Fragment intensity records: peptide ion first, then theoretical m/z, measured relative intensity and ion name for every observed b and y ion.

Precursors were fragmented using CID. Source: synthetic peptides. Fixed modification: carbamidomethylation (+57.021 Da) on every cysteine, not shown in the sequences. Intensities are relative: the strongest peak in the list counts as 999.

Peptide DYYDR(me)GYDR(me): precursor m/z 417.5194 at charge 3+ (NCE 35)
189.135 <10> <y1+>, 279.098 <120> <b2+>, 304.162 <20> <y2+>, 347.685 <20> <y5++>,
364.156 <10> <b5++>, 405.199 <130> <y6++>, 486.730 <999> <y7++>, 524.246 <10> <y4+>,
568.262 <10> <y8++>

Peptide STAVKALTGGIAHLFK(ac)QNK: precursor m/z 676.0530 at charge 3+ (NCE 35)
244.147 <20> <b5++>, 260.124 <90> <b3+>, 261.156 <50> <y2+>, 336.208 <20> <b7++>,
353.698 <20> <y5++>, 359.193 <110> <b4+>, 389.214 <40> <y3+>, 410.240 <20> <y6++>,
415.243 <20> <b9++>, 443.753 <20> <b10++>, 478.769 <240> <y7++>, 487.287 <40> <b5+>,
500.295 <30> <b11++>, 514.288 <140> <y8++>, 535.814 <30> <b12++>, 558.325 <120> <b6+>,
559.320 <170> <y4+>, 570.830 <70> <y9++>, 599.341 <80> <y10++>, 604.343 <360> <b13++>,
627.851 <250> <y11++>, 660.885 <300> <b14++>, 671.409 <10> <b7+>, 706.388 <390> <y5+>,
734.420 <230> <b15++>, 770.436 <999> <y14++>, 772.456 <90> <b8+>, 819.472 <410> <y6+>,
829.478 <50> <b9+>, 834.483 <779> <y15++>, 883.502 <260> <b17++>, 886.499 <110> <b10+>,
919.536 <260> <y17++>, 940.523 <220> <b18++>, 956.531 <220> <y7+>, 999.583 <50> <b11+>,
1027.568 <90> <y8+>, 1070.620 <150> <b12+>, 1140.652 <10> <y9+>, 1197.674 <10> <y10+>,
1207.679 <10> <b13+>, 1254.695 <20> <y11+>

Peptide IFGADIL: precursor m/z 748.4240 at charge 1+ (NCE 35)
261.160 <20> <b2+>, 318.181 <20> <b3+>, 389.218 <40> <b4+>, 431.250 <20> <y4+>,
488.271 <40> <y5+>, 504.245 <320> <b5+>, 617.329 <999> <b6+>, 635.340 <40> <y6+>

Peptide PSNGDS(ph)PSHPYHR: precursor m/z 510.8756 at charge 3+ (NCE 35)
175.119 <87> <y1+>, 185.092 <130> <b2+>, 286.651 <217> <y4++>, 299.135 <43> <b3+>,
312.178 <43> <y2+>, 355.180 <217> <y5++>, 356.156 <87> <b4+>, 398.696 <43> <y6++>,
447.222 <999> <y7++>, 471.183 <652> <b5+>, 475.241 <87> <y3+>, 480.166 <304> <b9++>,
528.693 <43> <b10++>, 530.722 <478> <y8++>, 572.294 <956> <y4+>, 588.235 <87> <y9++>,
610.224 <43> <b11++>, 616.746 <391> <y10++>, 673.767 <652> <y11++>, 678.754 <174> <b12++>,
709.353 <87> <y5+>, 717.283 <695> <y12++>

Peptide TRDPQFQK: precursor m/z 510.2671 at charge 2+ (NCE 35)
147.113 <20> <y1+>, 258.156 <90> <b2+>, 275.171 <30> <y2+>, 275.653 <60> <y4++>,
373.183 <999> <b3+>, 381.693 <40> <y6++>, 422.240 <80> <y3+>, 437.214 <60> <b7++>,
470.236 <10> <b4+>, 598.294 <150> <b5+>, 647.351 <799> <y5+>, 745.363 <160> <b6+>,
762.378 <50> <y6+>, 873.421 <140> <b7+>

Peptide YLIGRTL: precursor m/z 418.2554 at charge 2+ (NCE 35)
277.155 <529> <b2+>, 280.182 <30> <y5++>, 390.239 <100> <b3+>, 446.272 <270> <y4+>,
447.260 <60> <b4+>, 559.356 <999> <y5+>, 672.440 <20> <y6+>

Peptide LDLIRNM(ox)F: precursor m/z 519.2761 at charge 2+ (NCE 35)
166.086 <70> <y1+>, 229.118 <290> <b2+>, 313.122 <80> <y2+>, 342.202 <500> <b3+>,
363.219 <10> <b6++>, 405.221 <709> <y6++>, 427.165 <410> <y3+>, 436.737 <699> <b7++>,
455.286 <280> <b4+>, 462.734 <60> <y7++>, 583.266 <999> <y4+>, 611.388 <220> <b5+>,
696.350 <659> <y5+>, 725.430 <100> <b6+>, 809.434 <659> <y6+>, 872.466 <110> <b7+>,
924.461 <120> <y7+>

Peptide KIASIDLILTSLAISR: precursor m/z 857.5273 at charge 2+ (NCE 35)
262.151 <61> <y2+>, 313.223 <61> <b3+>, 375.235 <77> <y3+>, 400.255 <31> <b4+>,
427.771 <31> <b8++>, 430.764 <31> <y8++>, 446.272 <215> <y4+>, 484.313 <31> <b9++>,
487.306 <31> <y9++>, 513.340 <215> <b5+>, 543.848 <46> <y10++>, 559.356 <184> <y5+>,
578.353 <31> <b11++>, 601.361 <46> <y11++>, 628.366 <400> <b6+>, 634.895 <15> <b12++>,
646.388 <553> <y6+>, 657.903 <46> <y12++>, 670.413 <61> <b13++>, 701.419 <31> <y13++>,
726.955 <169> <b14++>, 736.938 <77> <y14++>, 741.451 <384> <b7+>, 747.436 <922> <y7+>,
770.471 <77> <b15++>, 793.480 <215> <y15++>, 860.520 <77> <y8+>, 967.619 <476> <b9+>,
973.604 <738> <y9+>, 1068.666 <292> <b10+>, 1086.688 <645> <y10+>, 1155.698 <123> <b11+>,
1201.715 <999> <y11+>, 1268.782 <138> <b12+>, 1314.799 <215> <y12+>, 1339.820 <123> <b13+>,
1401.831 <246> <y13+>, 1452.904 <92> <b14+>, 1472.868 <522> <y14+>, 1539.936 <61> <b15+>,
1585.952 <169> <y15+>

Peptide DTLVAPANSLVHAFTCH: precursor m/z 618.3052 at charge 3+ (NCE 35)
217.082 <22> <b2+>, 330.166 <119> <b3+>, 429.234 <174> <b4+>, 500.271 <109> <b5+>,
564.224 <11> <y4+>, 593.277 <22> <y10++>, 597.324 <11> <b6+>, 677.322 <445> <y12++>,
712.841 <999> <y13++>, 762.375 <532> <y14++>, 818.917 <402> <y15++>

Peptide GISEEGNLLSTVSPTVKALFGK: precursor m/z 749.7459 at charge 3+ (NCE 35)
480.797 <50> <y9++>, 516.230 <20> <b5+>, 524.313 <50> <y10++>, 573.251 <10> <b6+>,
624.372 <30> <y12++>, 663.419 <10> <y6+>, 667.888 <90> <y13++>, 687.294 <130> <b7+>,
724.430 <110> <y14++>, 780.972 <40> <y15++>, 837.993 <40> <y16++>, 866.504 <390> <y17++>,
913.463 <10> <b9+>, 931.025 <340> <y18++>, 960.588 <10> <y9+>, 995.546 <190> <y19++>,
1022.552 <10> <b20++>, 1039.062 <999> <y20++>, 1047.620 <10> <y10+>

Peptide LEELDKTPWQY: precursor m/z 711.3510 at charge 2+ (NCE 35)
243.134 <230> <b2+>, 310.140 <120> <y2+>, 372.177 <230> <b3+>, 469.224 <30> <y7++>,
485.261 <210> <b4+>, 496.219 <50> <y3+>, 525.766 <20> <y8++>, 556.785 <80> <b9++>,
590.288 <110> <y9++>, 593.272 <779> <y4+>, 600.288 <270> <b5+>, 620.814 <999> <b10++>,
654.809 <40> <y10++>, 694.320 <420> <y5+>, 728.383 <210> <b6+>, 822.414 <230> <y6+>,
829.430 <819> <b7+>, 926.483 <40> <b8+>, 937.441 <460> <y7+>, 1050.526 <220> <y8+>,
1112.562 <500> <b9+>, 1179.568 <270> <y9+>, 1240.621 <40> <b10+>

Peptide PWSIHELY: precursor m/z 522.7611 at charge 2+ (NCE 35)
182.081 <420> <y1+>, 284.139 <140> <b2+>, 295.165 <300> <y2+>, 311.161 <40> <b5++>,
371.171 <30> <b3+>, 375.682 <619> <b6++>, 381.195 <40> <y6++>, 424.208 <30> <y3+>,
432.224 <999> <b7++>, 474.235 <100> <y7++>, 484.255 <20> <b4+>, 561.267 <50> <y4+>,
621.314 <100> <b5+>, 674.351 <20> <y5+>, 750.357 <280> <b6+>, 761.383 <190> <y6+>,
863.441 <539> <b7+>, 947.462 <50> <y7+>

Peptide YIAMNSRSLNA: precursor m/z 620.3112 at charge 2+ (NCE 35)
204.098 <100> <y2+>, 277.155 <260> <b2+>, 317.182 <20> <y3+>, 348.192 <150> <b3+>,
404.214 <60> <y4+>, 418.708 <10> <b7++>, 446.719 <60> <y8++>, 462.224 <30> <b8++>,
479.232 <80> <b4+>, 482.237 <210> <y9++>, 518.766 <70> <b9++>, 538.779 <110> <y10++>,
560.315 <100> <y5+>, 575.787 <749> <b10++>, 593.275 <140> <b5+>, 647.347 <120> <y6+>,
680.307 <20> <b6+>, 761.390 <310> <y7+>, 836.408 <110> <b7+>, 892.431 <210> <y8+>,
923.440 <70> <b8+>, 963.468 <999> <y9+>, 1036.524 <490> <b9+>